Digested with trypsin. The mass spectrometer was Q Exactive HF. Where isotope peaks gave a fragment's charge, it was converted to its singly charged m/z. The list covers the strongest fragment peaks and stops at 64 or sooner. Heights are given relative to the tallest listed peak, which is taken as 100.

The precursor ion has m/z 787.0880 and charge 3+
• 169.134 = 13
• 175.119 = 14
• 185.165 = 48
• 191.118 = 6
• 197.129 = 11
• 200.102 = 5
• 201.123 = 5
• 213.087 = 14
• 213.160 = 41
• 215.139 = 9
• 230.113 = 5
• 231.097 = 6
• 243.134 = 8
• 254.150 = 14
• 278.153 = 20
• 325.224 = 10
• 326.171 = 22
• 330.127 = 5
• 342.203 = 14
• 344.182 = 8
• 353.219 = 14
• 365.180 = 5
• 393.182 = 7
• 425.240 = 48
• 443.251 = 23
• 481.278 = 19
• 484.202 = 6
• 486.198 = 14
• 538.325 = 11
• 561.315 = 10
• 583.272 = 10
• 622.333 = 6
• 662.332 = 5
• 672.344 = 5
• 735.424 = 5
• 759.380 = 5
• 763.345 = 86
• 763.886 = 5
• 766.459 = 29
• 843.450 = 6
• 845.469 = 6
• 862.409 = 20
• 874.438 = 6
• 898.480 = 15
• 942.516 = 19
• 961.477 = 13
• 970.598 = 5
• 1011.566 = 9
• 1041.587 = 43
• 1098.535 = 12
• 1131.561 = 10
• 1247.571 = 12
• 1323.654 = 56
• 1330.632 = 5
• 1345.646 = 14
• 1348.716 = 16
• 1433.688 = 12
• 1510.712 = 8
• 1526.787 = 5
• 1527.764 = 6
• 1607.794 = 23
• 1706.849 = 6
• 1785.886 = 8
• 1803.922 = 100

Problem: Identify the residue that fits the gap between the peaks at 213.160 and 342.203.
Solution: The interval measures 129.043 and matches glutamate (E), residue mass 129.043.

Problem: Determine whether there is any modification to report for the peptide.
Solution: No modifications to list.

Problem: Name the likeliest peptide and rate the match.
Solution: VIETIPVGVQPQHVVPSWDMK
Probability correct: 99%

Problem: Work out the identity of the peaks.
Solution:
m/z 169.134: int. PV-CO
m/z 185.165: a2
m/z 197.129: int. PV
m/z 213.087: int. ET-H2O
m/z 213.160: b2
m/z 215.139: int. TI
m/z 231.097: int. ET
m/z 243.134: int. IE
m/z 254.150: int. PVG
m/z 278.153: y2
m/z 326.171: int. IET-H2O
m/z 342.203: b3
m/z 344.182: int. IET
m/z 353.219: int. PVGV
m/z 393.182: y3
m/z 425.240: b4-H2O
m/z 443.251: b4
m/z 481.278: int. PVGVQ
m/z 486.198: int. PSWD
m/z 538.325: b5-H2O
m/z 561.315: int. PQHVV
m/z 662.332: y11++
m/z 763.345: y6
m/z 862.409: y7
m/z 961.477: y8
m/z 1098.535: y9
m/z 1323.654: y11
m/z 1433.688: y12-H2O
m/z 1607.794: y14
m/z 1706.849: y15
m/z 1785.886: y16-H2O
m/z 1803.922: y16

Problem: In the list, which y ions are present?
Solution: y2, y3, y6, y7, y8, y9, y11, y14, y15 and y16.

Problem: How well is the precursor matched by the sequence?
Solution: The theoretical m/z is 787.0875, which gives an error of +0.7 ppm.

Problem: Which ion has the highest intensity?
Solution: Ion: y16. m/z: 1803.922. Corresponds to the last 16 residues (PVGVQPQHVVPSWDMK), charge 1+.